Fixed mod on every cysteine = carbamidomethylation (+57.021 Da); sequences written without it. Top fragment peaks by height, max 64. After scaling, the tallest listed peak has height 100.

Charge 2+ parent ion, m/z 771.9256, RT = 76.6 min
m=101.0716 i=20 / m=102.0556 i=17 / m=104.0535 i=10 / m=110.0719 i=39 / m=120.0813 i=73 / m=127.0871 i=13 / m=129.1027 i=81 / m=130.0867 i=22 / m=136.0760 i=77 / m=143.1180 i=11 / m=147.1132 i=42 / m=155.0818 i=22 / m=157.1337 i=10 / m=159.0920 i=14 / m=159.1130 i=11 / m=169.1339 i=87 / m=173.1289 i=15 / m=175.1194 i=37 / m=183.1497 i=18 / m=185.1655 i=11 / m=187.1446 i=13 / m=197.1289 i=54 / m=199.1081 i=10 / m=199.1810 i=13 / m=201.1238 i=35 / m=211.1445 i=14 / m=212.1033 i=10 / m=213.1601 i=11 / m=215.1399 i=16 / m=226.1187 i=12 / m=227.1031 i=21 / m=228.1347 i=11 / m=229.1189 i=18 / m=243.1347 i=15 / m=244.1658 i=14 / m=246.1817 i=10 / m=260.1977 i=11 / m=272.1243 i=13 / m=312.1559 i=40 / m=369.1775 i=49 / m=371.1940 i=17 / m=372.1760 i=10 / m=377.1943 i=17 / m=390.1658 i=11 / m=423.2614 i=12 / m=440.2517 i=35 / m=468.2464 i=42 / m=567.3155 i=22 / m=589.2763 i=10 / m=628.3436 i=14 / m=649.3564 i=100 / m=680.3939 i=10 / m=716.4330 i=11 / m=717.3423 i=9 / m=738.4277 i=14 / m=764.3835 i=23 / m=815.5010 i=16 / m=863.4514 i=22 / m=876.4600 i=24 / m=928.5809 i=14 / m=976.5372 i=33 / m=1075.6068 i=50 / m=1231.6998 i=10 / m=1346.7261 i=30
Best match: PVDGVVLVDPEYLK (prob. 0.99)
Modified residues: none
Elemental formula: C72H115N15O22
Monoisotopic mass: 1541.8341 Da
Mass error: +1.6 ppm
Bonds covered: 11 of 13
Protein match: Beta-arrestin-1 (ARRB1, P49407)
Organism: Homo sapiens
Residues the ladder does not order: P1-V2, P10-E11
Fragment annotation:
m=101.0716 i=20 <?> / m=102.0556 i=17 <imm(E)> / m=104.0535 i=10 <?> / m=110.0719 i=39 <?> / m=120.0813 i=73 <?> / m=127.0871 i=13 <?> / m=129.1027 i=81 <y1-H2O> / m=130.0867 i=22 <y1-NH3> / m=136.0760 i=77 <imm(Y)> / m=143.1180 i=11 <?> / m=147.1132 i=42 <y1> / m=155.0818 i=22 <?> / m=157.1337 i=10 <?> / m=159.0920 i=14 <?> / m=159.1130 i=11 <?> / m=169.1339 i=87 <a2> / m=173.1289 i=15 <?> / m=175.1194 i=37 <?> / m=183.1497 i=18 <?> / m=185.1655 i=11 <int. VL-CO> / m=187.1446 i=13 <?> / m=197.1289 i=54 <b2> / m=199.1081 i=10 <int. PE-CO> / m=199.1810 i=13 <?> / m=201.1238 i=35 <?> / m=211.1445 i=14 <?> / m=212.1033 i=10 <?> / m=213.1601 i=11 <int. VL> / m=215.1399 i=16 <?> / m=226.1187 i=12 <?> / m=227.1031 i=21 <int. PE> / m=228.1347 i=11 <?> / m=229.1189 i=18 <?> / m=243.1347 i=15 <?> / m=244.1658 i=14 <?> / m=246.1817 i=10 <?> / m=260.1977 i=11 <y2> / m=272.1243 i=13 <int. VDG> / m=312.1559 i=40 <b3> / m=369.1775 i=49 <b4> / m=371.1940 i=17 <int. VDGV> / m=372.1760 i=10 <?> / m=377.1943 i=17 <?> / m=390.1658 i=11 <int. PEY> / m=423.2614 i=12 <y3> / m=440.2517 i=35 <a5> / m=468.2464 i=42 <b5> / m=567.3155 i=22 <b6> / m=589.2763 i=10 <?> / m=628.3436 i=14 <?> / m=649.3564 i=100 <y5> / m=680.3939 i=10 <b7> / m=716.4330 i=11 <?> / m=717.3423 i=9 <?> / m=738.4277 i=14 <?> / m=764.3835 i=23 <y6> / m=815.5010 i=16 <?> / m=863.4514 i=22 <y7> / m=876.4600 i=24 <?> / m=928.5809 i=14 <?> / m=976.5372 i=33 <y8> / m=1075.6068 i=50 <y9> / m=1231.6998 i=10 <y11> / m=1346.7261 i=30 <y12>

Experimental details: The sample material stems from Homo sapiens. Experimental condition: material: bladder tissue; method: LC-MS/MS, Q Exactive HF. The method of fragmentation was HCD.